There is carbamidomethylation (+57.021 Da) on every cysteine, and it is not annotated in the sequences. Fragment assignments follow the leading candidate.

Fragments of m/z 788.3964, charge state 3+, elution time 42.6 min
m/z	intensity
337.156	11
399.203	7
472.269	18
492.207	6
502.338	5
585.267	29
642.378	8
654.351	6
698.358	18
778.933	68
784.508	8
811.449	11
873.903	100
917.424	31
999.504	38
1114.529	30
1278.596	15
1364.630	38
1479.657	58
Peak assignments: 399.203 y3 +HSR; 585.267 y5 +GE; 698.358 y6 +I; 811.449 y7 +I; 999.504 y9 +GM; 1114.529 y10 +D; 1364.630 y12 +SY; 1479.657 y13 +D; 873.903 y16^2+ +PGL; 917.424 y17^2+ +S
Proposed peptide: GILFVSPGLDSYDGMIIGEHSR [90%]
Elemental formula: C105H163N27O33S | Theoretical neutral mass: 2362.1627 Da | Explained intensity: 71% | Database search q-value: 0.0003

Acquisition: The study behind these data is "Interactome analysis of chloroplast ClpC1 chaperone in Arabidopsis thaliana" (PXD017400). Sample from Arabidopsis thaliana. Conditions of this sample: material: rosette leaf, StrepTactin affinity eluate. Digestion protease: trypsin. Which instrument? Q Exactive.